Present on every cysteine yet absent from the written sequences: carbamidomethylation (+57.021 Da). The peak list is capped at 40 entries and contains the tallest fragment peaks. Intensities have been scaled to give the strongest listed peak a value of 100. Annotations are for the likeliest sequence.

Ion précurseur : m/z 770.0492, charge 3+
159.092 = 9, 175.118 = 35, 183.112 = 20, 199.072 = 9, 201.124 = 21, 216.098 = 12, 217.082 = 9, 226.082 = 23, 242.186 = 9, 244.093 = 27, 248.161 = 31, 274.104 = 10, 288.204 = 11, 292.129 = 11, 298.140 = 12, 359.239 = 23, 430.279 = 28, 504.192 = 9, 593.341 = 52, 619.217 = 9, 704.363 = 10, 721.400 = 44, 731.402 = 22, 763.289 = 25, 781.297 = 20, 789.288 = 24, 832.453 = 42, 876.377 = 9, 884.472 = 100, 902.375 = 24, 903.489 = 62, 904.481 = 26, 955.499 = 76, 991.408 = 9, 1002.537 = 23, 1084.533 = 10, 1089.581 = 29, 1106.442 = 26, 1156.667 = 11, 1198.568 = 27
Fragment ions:
y2: 248.161
b3: 274.104
b5: 504.192
b6: 619.217
y7: 731.402
b8-H2O: 789.288
y8: 832.453
b9-H2O: 902.375
y9: 903.489
b10: 991.408
y11: 1089.581
b11: 1106.442
ID: SGETEDSTIADISVATNAGQIKT
Chance of being right: 0.90
PTMs: none
Molecular formula: C94H158N26O41
Calculated mass: 2307.1078 Da
Precursor mass error: +7.8 ppm
Cleavages seen: 10 of 22
Peptide ends: one end was not made by the enzyme

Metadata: Taxon: Streptococcus mutans serotype C. Sample details: material: cytoplasmic membrane; medium: Terleckyj defined medium; genotype: sfp deletion. The digestion used trypsin. Instrument: Q Exactive HF.